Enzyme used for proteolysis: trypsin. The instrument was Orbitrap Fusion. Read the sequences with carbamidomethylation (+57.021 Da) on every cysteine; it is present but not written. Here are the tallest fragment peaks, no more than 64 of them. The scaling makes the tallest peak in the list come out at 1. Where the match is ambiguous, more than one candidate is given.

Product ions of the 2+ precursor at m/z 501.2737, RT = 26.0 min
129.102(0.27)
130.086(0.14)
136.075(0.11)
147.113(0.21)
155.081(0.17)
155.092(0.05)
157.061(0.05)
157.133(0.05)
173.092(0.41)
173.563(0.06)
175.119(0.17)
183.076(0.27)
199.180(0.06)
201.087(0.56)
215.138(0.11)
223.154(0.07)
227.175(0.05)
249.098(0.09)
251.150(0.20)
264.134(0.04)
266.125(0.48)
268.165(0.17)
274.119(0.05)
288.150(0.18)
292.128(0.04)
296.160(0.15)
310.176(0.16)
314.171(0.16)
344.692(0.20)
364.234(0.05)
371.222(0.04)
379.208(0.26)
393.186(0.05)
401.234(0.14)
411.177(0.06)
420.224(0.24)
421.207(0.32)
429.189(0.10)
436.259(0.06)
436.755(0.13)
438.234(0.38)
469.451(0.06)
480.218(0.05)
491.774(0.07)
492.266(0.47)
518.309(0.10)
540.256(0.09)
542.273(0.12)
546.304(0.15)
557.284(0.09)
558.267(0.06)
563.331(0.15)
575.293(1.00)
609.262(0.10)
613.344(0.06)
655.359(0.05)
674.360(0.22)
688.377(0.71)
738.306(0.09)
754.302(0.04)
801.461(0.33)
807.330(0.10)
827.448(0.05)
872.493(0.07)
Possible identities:
- EAILHQYK [99%]
Modifications: none; Elemental formula: C46H72N12O13; Theoretical neutral mass: 1000.5342 Da; Precursor error: -1.3 ppm; Neutral mass: 1000.533 Da; Order not shown by the fragments: none
Fragment assignments:
129.102(0.27) = y1-H2O
130.086(0.14) = y1-NH3
136.075(0.11) = imm. Y
147.113(0.21) = y1
155.081(0.17) = n/a
155.092(0.05) = n/a
157.061(0.05) = n/a
157.133(0.05) = n/a
173.092(0.41) = a2
173.563(0.06) = n/a
175.119(0.17) = n/a
183.076(0.27) = b2-H2O
199.180(0.06) = int IL-CO
201.087(0.56) = b2
215.138(0.11) = n/a
223.154(0.07) = int LH-CO
227.175(0.05) = int IL
249.098(0.09) = n/a
251.150(0.20) = int LH
264.134(0.04) = int QY-CO
266.125(0.48) = int HQ
268.165(0.17) = n/a
274.119(0.05) = n/a
288.150(0.18) = y4++
292.128(0.04) = int QY
296.160(0.15) = b3-H2O
310.176(0.16) = y2
314.171(0.16) = b3
344.692(0.20) = y5++
364.234(0.05) = int ILH
371.222(0.04) = n/a
379.208(0.26) = int LHQ
393.186(0.05) = n/a
401.234(0.14) = y6++
411.177(0.06) = n/a
420.224(0.24) = y3-H2O
421.207(0.32) = y3-NH3
429.189(0.10) = int HQY
436.259(0.06) = n/a
436.755(0.13) = y7++
438.234(0.38) = y3
469.451(0.06) = n/a
480.218(0.05) = n/a
491.774(0.07) = n/a
492.266(0.47) = parent-H2O++
518.309(0.10) = n/a
540.256(0.09) = n/a
542.273(0.12) = int LHQY
546.304(0.15) = b5-H2O
557.284(0.09) = y4-H2O
558.267(0.06) = y4-NH3
563.331(0.15) = n/a
575.293(1.00) = y4
609.262(0.10) = n/a
613.344(0.06) = n/a
655.359(0.05) = n/a
674.360(0.22) = b6-H2O
688.377(0.71) = y5
738.306(0.09) = n/a
754.302(0.04) = n/a
801.461(0.33) = y6
807.330(0.10) = n/a
827.448(0.05) = n/a
872.493(0.07) = y7